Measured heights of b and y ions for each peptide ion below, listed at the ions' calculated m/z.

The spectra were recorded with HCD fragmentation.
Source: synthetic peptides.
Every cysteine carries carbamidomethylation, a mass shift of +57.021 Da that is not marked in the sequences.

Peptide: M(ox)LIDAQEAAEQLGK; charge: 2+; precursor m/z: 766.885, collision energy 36
147.113	12	y1
204.134	41	y2
261.127	100	b2
317.218	39	y3
374.211	93	b3
423.222	2	y8²⁺
445.277	35	y4
489.238	15	b4
560.275	5	b5
574.320	36	y5
645.357	39	y6
688.333	2	b6
716.394	43	y7
845.436	33	y8
973.495	13	y9
1044.532	24	y10
1159.559	42	y11
1272.643	17	y12
1385.727	1	y13

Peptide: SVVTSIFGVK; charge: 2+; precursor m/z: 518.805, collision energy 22
147.113	3	y1
187.108	73	b2
246.181	1	y2
286.176	19	b3
303.203	3	y3
376.221	1	y7²⁺
387.224	6	b4
425.755	27	y8²⁺
450.271	4	y4
474.256	1	b5
475.289	1	y9²⁺
563.355	4	y5
587.340	1	b6
650.387	19	y6
734.408	1	b7
751.435	55	y7
791.430	1	b8
850.503	100	y8
890.498	1	b9
949.572	1	y9

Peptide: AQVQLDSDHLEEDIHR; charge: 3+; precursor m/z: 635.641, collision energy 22
175.119	2	y1
200.103	56	b2
299.171	14	b3
427.230	3	b4
456.233	2	y7²⁺
524.762	3	y8²⁺
540.314	3	b5
554.275	2	b10²⁺
582.276	3	y9²⁺
625.792	7	y10²⁺
655.341	2	b6
683.305	13	y11²⁺
683.318	13	b12²⁺
739.847	24	y12²⁺
803.876	46	y13²⁺
853.411	100	y14²⁺
911.458	2	y7

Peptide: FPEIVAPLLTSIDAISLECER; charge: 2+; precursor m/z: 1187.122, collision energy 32
175.119	18	y1
245.128	34	b2
374.171	81	b3
464.192	14	y3
487.255	41	b4
586.324	25	b5
593.235	5	y4
657.361	21	b6
793.351	14	y6
858.945	4	y15²⁺
867.497	4	b8
906.435	8	y7
977.472	51	y8
980.582	2	b9
1092.499	17	y9
1205.583	9	y10
1292.615	20	y11
1393.663	34	y12
1506.747	16	y13
1619.831	5	y14
1716.884	100	y15
1787.921	38	y16
1886.989	20	y17